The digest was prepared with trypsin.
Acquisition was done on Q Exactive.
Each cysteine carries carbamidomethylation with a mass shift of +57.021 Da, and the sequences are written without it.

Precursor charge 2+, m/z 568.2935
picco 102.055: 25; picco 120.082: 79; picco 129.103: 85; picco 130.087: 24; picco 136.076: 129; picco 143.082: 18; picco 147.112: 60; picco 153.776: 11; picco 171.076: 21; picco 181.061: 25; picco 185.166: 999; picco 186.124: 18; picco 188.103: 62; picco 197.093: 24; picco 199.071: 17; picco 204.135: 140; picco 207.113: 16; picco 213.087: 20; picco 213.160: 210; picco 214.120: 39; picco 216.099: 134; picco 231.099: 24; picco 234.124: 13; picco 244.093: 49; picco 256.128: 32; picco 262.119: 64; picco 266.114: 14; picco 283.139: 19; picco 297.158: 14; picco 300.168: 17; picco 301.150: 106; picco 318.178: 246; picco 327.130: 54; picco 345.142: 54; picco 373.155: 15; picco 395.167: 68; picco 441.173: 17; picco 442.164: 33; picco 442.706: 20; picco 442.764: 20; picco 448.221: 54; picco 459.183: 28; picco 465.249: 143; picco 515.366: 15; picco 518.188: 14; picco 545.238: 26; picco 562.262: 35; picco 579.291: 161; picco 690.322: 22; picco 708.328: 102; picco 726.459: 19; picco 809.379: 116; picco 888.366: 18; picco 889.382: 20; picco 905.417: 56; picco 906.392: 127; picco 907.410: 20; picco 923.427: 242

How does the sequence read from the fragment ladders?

A neutral mass of 1134.572 Da follows from the precursor at m/z 568.2935 with charge 2+.

Here is the y series, read from the C-terminus and starting from water plus a proton (19.018):
y1 147.112: +128.094 = K
y2 204.135: +57.023 = G
y3 318.178: +114.043 = N
y4 465.249: +147.071 = F
y5 579.291: +114.042 = N
y6 708.328: +129.037 = E
y7 809.379: +101.051 = T
y8 923.427: +114.048 = N
Going from the last y ion to the whole peptide (MH+): 212.15 = perhaps L/I + V (order unknown)

From these steps alone: <gap 212.15>NTENFNGK.

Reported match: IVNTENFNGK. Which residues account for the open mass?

IV weighs 212.152, for the gap of 212.15.
Total: 1134.567 Da calculated, 1134.572 Da from the precursor.

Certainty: 99%
Fragment ions: 102.055 (imm E), 120.082 (imm F), 129.103 (y1-H2O), 130.087 (y1-NH3), 147.112 (y1), 185.166 (a2), 186.124 (y2-H2O), 188.103 (int NT-CO), 204.135 (y2), 213.087 (int TE-H2O), 213.160 (b2), 214.120 (int VN), 216.099 (int NT), 231.099 (int TE), 234.124 (int NF-CO), 244.093 (int EN), 262.119 (int NF), 300.168 (y3-H2O), 301.150 (y3-NH3), 318.178 (y3), 327.130 (int NTE-H2O), 345.142 (int NTE), 448.221 (y4-NH3), 459.183 (int NTEN), 465.249 (y4), 562.262 (y5-NH3), 579.291 (y5), 690.322 (y6-H2O), 708.328 (y6), 809.379 (y7), 905.417 (y8-H2O), 906.392 (y8-NH3), 923.427 (y8)